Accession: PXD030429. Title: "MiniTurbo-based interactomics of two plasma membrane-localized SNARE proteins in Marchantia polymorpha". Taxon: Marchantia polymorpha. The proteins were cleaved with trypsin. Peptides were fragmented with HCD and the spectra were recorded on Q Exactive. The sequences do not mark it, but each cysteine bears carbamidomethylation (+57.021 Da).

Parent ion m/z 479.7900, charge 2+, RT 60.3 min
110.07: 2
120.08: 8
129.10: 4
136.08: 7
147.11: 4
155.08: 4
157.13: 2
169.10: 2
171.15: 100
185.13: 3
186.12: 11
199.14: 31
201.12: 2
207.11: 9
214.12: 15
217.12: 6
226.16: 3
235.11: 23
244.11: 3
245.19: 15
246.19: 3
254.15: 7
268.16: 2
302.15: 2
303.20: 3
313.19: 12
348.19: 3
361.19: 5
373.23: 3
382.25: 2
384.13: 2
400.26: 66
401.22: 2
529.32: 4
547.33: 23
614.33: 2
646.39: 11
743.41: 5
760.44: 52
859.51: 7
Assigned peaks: 147.11 -> y1, 303.20 -> y3, 400.26 -> y4, 547.33 -> y5, 646.39 -> y6, 760.44 -> y7, 859.51 -> y8, 199.14 -> b2, 313.19 -> b3, 129.10 -> y1-H2O, 382.25 -> y4-H2O, 743.41 -> y7-NH3, 171.15 -> a2, 155.08 -> int(PG), 186.12 -> int(VN-CO), 214.12 -> int(VN), 254.15 -> int(PGV), 302.15 -> int(FPG), 361.19 -> int(NVF), 401.22 -> int(VFPG), 120.08 -> Imm-F
Assignment: VVNVFPGVK
Assignment confidence: 99%
Mods: none; Molecular formula: C46H75N11O11; Calculated monoisotopic mass: 957.5648 Da; Mass error: +0.7 ppm; Precursor neutral mass: 957.565 Da; Order not shown by the fragments: G7-V8